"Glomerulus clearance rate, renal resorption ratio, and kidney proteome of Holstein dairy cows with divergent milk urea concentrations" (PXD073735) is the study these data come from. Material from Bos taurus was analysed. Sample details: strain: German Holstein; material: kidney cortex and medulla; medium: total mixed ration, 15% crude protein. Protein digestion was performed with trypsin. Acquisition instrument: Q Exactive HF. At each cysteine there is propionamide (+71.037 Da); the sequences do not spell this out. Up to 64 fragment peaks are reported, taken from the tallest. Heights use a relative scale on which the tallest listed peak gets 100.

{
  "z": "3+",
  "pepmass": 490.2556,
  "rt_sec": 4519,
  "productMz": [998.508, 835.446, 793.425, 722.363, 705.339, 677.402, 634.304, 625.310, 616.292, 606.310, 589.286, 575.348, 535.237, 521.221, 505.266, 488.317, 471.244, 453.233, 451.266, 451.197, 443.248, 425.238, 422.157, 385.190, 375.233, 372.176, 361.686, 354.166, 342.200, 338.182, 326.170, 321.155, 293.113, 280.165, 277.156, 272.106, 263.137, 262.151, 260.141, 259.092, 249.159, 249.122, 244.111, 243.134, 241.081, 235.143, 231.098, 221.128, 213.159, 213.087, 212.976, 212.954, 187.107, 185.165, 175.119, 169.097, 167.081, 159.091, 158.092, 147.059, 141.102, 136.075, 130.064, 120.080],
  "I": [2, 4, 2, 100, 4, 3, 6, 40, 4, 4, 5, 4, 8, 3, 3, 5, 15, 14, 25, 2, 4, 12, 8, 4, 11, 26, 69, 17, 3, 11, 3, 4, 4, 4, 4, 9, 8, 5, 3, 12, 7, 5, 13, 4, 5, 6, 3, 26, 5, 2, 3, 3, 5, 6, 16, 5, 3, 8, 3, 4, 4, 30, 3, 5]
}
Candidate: EELVYLPCIYR
Confidence: 0.99
Matched intensity: 76%
Bond coverage: 9 of 10
Protein match: Methanethiol oxidase (SELENBP1, Q2KJ32)
Protein positions: 24-34
Neutral mass: 1467.745 Da
Stretches of unproven order: none
Explained peaks:
imm. Y: 136.075
y1-17: 158.092
y1: 175.119
internal LV-28: 185.165
internal LV: 213.159
a2: 231.098
internal VY-28: 235.143
b2-18: 241.081
internal EL: 243.134
internal PC-28: 244.111
internal YL-28: 249.159
b2: 259.092
internal VY: 263.137
internal PC: 272.106
internal YL: 277.156
y2-17: 321.155
y2: 338.182
internal ELV: 342.200
b3-18: 354.166
y5(2+): 361.686
b3: 372.176
internal LPC: 385.190
a4: 443.248
internal CIY: 451.197
y3: 451.266
b4-18: 453.233
b4: 471.244
internal ELVY: 505.266
a5: 606.310
b5-18: 616.292
y4: 625.310
b5: 634.304
y5-17: 705.339
y5: 722.363
y6: 835.446
y7: 998.508